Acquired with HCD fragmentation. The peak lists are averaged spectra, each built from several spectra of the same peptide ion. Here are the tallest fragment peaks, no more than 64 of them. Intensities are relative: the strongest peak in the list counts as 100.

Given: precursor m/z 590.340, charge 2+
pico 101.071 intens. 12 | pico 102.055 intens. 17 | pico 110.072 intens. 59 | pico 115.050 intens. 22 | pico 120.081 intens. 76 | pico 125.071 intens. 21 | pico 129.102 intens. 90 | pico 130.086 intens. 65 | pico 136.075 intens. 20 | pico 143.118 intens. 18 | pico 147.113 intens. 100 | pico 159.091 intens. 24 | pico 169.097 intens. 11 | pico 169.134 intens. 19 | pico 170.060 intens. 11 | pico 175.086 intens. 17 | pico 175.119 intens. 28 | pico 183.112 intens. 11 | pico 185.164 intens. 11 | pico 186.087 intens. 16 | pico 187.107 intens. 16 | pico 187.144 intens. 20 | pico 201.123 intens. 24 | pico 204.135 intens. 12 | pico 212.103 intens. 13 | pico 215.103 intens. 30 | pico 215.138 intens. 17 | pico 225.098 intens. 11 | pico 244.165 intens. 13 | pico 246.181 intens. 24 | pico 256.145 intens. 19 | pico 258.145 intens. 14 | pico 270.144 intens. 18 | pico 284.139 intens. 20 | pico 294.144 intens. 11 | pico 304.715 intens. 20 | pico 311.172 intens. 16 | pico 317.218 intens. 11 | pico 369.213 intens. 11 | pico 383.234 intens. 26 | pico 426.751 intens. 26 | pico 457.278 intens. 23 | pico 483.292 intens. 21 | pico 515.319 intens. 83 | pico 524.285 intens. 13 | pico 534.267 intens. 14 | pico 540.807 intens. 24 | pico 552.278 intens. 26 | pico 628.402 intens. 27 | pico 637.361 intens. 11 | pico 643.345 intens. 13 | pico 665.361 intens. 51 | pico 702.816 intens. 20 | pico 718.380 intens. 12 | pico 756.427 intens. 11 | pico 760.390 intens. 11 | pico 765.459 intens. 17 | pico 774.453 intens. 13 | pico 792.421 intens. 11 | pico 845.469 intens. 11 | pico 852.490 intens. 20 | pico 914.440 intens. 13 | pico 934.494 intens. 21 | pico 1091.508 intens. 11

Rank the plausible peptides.
VDLSHIPTAVK (prob. 99%)

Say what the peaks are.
[(110.072, "imm(H)"), (129.102, "y(1)-H2O"), (130.086, "y(1)-NH3"), (147.113, "y(1)"), (183.112, "internal LS-H2O"), (187.107, "a(2)"), (201.123, "internal LS"), (215.103, "b(2)"), (225.098, "internal SH"), (246.181, "y(2)"), (270.144, "internal PTA"), (317.218, "y(3)"), (369.213, "internal PTAV"), (383.234, "y(7)^2"), (426.751, "y(8)^2"), (483.292, "y(9)^2"), (515.319, "y(5)"), (524.285, "a(5)"), (534.267, "b(5)-H2O"), (540.807, "y(10)^2"), (552.278, "b(5)"), (628.402, "y(6)"), (637.361, "a(6)"), (665.361, "b(6)"), (765.459, "y(7)"), (852.490, "y(8)"), (934.494, "b(9)")]

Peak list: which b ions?
b2, b5, b6 and b9.

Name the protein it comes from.
Malate dehydrogenase (mdh, P61889), residues 44 to 54.

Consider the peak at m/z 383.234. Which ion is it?
The ion y(7)^2 gives the peak at m/z 383.234; it corresponds to the last 7 residues (HIPTAVK), charge 2+.

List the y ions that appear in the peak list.
y1, y2, y3, y5, y6, y7, y8, y9 and y10.